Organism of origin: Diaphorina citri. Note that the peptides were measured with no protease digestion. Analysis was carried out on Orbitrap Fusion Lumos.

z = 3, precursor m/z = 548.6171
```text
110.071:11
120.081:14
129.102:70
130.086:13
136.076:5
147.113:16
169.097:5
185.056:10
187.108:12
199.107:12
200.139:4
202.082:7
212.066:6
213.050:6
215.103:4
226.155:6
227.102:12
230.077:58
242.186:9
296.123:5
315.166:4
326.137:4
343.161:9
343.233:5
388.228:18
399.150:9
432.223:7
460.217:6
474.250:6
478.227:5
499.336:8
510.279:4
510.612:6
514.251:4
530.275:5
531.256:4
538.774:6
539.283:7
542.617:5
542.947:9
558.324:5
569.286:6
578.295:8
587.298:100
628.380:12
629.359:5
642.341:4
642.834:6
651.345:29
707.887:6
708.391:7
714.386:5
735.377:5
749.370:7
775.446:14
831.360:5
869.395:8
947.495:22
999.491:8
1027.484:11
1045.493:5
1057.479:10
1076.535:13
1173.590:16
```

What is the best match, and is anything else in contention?
DNLKPEGDFERPVK [99%]

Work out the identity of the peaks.
m/z 120.081: imm. F
m/z 129.102: y1-H2O
m/z 130.086: y1-NH3
m/z 147.113: y1
m/z 199.107: PE-CO internal
m/z 202.082: a2
m/z 212.066: b2-H2O
m/z 213.050: b2-NH3
m/z 226.155: KP internal
m/z 227.102: PE internal
m/z 230.077: b2
m/z 242.186: LK internal
m/z 315.166: a3
m/z 326.137: b3-NH3
m/z 343.161: b3
m/z 343.233: y3
m/z 388.228: y6(2+)
m/z 399.150: PEGD internal
m/z 474.250: y8(2+)
m/z 499.336: y4
m/z 530.275: FERP internal
m/z 538.774: y9(2+)
m/z 542.617: parent-H2O(3+)
m/z 542.947: parent-NH3(3+)
m/z 578.295: y10-H2O(2+)
m/z 587.298: y10(2+)
m/z 628.380: y5
m/z 642.341: y11-H2O(2+)
m/z 642.834: y11-NH3(2+)
m/z 651.345: y11(2+)
m/z 707.887: y12(2+)
m/z 708.391: y12(2+) 13C
m/z 749.370: b13(2+)
m/z 775.446: y6
m/z 869.395: b8
m/z 947.495: y8
m/z 1076.535: y9
m/z 1173.590: y10